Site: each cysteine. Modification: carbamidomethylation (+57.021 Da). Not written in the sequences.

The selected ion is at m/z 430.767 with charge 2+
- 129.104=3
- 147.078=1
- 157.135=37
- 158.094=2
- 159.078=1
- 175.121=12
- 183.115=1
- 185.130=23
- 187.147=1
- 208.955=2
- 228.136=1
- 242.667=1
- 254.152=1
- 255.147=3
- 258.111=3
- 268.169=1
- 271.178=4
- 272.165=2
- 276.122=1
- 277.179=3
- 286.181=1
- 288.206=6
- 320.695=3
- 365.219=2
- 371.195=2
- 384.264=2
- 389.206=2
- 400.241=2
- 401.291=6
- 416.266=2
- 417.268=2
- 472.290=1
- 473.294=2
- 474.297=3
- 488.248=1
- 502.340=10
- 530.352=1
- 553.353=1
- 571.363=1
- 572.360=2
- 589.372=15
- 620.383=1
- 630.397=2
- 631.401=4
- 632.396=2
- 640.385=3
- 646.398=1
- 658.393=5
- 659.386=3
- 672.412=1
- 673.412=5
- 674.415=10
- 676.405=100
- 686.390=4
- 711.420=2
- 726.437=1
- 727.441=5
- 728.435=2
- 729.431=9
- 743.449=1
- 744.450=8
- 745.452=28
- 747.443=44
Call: LASSTIIR [50%] / LASSTLLR [50%]
Interpreted peaks for the first candidate: 157.135: a2 | 158.094: y1-NH3 | 159.078: AS internal | 175.121: y1 | 185.130: b2 | 242.667: y4-H2O++ | 254.152: b3-H2O | 258.111: SST-H2O internal | 271.178: y2-NH3 | 272.165: b3 | 276.122: SST internal | 286.181: y5-H2O++ | 288.206: y2 | 365.219: y7-H2O++ | 384.264: y3-NH3 | 389.206: SSTI internal | 401.291: y3 | 502.340: y4 | 571.363: y5-H2O | 589.372: y5 | 658.393: y6-H2O | 676.405: y6 | 729.431: y7-H2O | 747.443: y7

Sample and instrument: The sample derives from Homo sapiens. Ion dissociation was performed by HCD.